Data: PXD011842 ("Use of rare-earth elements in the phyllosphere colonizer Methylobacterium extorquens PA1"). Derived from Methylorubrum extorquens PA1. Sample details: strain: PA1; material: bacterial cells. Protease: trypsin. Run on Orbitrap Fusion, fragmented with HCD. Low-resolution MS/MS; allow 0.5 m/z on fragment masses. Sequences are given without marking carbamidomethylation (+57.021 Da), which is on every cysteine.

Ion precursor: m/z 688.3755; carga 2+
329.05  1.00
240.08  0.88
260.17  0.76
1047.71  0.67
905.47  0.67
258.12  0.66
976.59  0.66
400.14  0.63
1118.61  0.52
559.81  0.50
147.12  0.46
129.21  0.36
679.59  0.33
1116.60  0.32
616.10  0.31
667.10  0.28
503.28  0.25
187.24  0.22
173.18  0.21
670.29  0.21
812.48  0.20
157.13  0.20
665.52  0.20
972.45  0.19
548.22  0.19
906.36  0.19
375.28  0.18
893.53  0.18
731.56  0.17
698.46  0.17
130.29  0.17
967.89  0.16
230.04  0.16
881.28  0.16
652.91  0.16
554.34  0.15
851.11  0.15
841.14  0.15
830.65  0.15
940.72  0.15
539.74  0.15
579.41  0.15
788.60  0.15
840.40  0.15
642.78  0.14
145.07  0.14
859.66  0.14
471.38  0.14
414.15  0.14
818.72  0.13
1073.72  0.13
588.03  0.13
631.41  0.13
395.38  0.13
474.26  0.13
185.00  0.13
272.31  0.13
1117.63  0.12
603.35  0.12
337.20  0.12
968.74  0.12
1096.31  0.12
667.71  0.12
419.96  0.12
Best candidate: [+43.0058]-TLAAASSLDKDLK, 90%
Modifications: carbamylation on the N-terminus | Molecular formula: C58H102N16O22 | Theoretical neutral mass: 1374.7355 Da | Backbone bonds with an ion: 9 of 12 | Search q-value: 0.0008 | From protein: Large ribosomal subunit protein uL18 (rplR, A9W4S4) | Species: Methylorubrum extorquens | Observed mass: 1374.736 Da
Matched peaks: 329.05 -> b(3) | 240.08 -> b(2)-H2O | 260.17 -> y(2) | 1047.71 -> y(10) | 905.47 -> y(8) | 258.12 -> b(2) | 976.59 -> y(9) | 400.14 -> b(4) | 1118.61 -> y(11) | 559.81 -> y(11)^2 | 147.12 -> y(1) | 679.59 -> precursor-H2O^2 | 1116.60 -> b(11) | 503.28 -> y(4) | 906.36 -> y(8) iso1 | 375.28 -> y(3) | 230.04 -> a(2) | 145.07 -> b(1) | 471.38 -> b(5) | 1117.63 -> b(11) iso1